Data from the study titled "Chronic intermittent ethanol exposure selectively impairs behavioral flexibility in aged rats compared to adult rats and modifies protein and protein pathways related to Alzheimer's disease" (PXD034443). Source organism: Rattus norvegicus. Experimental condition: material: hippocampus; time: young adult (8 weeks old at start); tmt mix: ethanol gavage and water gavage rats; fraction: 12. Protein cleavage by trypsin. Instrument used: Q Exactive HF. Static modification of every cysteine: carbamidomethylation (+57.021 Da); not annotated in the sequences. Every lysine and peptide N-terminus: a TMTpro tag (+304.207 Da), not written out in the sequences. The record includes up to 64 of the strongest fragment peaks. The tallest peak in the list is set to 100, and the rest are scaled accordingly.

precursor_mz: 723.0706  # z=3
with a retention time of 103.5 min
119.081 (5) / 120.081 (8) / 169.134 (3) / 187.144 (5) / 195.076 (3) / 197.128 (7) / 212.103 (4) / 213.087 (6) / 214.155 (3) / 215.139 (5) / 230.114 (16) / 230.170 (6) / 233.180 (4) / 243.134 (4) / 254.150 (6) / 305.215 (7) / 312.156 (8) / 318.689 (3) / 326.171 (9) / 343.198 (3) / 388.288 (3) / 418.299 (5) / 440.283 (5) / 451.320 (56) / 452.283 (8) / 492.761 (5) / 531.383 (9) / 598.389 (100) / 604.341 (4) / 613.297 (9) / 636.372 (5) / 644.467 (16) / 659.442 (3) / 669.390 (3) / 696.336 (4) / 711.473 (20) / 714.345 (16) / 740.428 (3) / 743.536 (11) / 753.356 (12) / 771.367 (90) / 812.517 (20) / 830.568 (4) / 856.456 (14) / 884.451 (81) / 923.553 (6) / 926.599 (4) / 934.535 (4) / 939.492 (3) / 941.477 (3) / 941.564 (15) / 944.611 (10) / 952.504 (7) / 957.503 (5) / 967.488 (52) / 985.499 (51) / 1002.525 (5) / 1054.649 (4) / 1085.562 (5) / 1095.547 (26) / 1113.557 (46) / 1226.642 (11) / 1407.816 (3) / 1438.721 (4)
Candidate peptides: not identified
Neutral mass: 2166.190 Da